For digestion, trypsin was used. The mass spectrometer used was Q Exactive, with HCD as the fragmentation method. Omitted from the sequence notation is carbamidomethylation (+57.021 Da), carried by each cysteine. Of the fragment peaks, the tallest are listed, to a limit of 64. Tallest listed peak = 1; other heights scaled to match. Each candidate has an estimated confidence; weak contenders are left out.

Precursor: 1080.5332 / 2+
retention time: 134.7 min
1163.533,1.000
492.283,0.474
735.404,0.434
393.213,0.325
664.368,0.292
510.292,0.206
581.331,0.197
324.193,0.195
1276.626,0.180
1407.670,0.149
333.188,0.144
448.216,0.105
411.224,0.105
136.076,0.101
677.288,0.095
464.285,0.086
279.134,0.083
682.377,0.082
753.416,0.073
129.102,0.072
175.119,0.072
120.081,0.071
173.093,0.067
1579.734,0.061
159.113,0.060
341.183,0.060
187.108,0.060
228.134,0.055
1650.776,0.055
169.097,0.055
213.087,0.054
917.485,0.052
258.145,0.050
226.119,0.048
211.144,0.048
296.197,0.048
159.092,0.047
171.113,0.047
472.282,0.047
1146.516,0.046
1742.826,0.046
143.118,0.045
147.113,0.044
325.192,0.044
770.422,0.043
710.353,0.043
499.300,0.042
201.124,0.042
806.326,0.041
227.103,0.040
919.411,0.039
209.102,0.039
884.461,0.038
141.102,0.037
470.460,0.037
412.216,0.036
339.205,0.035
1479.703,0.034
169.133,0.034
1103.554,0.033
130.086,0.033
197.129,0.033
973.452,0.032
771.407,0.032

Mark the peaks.
- imm. F, 120.081
- internal-VA-CO, 143.118
- internal-VS-CO, 159.113
- internal-VS-H2O, 169.097
- internal-VA, 171.113
- internal-AT, 173.093
- y1, 175.119
- internal-VS, 187.108
- a2, 197.129
- internal-IP, 211.144
- internal-SVA, 258.145
- a3, 296.197
- b3, 324.193
- y3, 333.188
- b4-H2O, 393.213
- b4, 411.224
- y4, 448.216
- b5-H2O, 492.283
- b5, 510.292
- b6, 581.331
- b7-H2O, 664.368
- y6, 677.288
- b7, 682.377
- b8-H2O, 735.404
- b8, 753.416
- y7, 806.326
- b9, 884.461
- y8, 919.411
- y10-NH3, 1146.516
- y10, 1163.533
- y11, 1276.626
- y12, 1407.670
- y14, 1579.734
- y15, 1650.776

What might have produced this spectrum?
[Gln->pyro-Glu]-QLVSVATAMIPFLENDDASR (99%)

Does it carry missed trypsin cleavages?
Missed cleavages: none.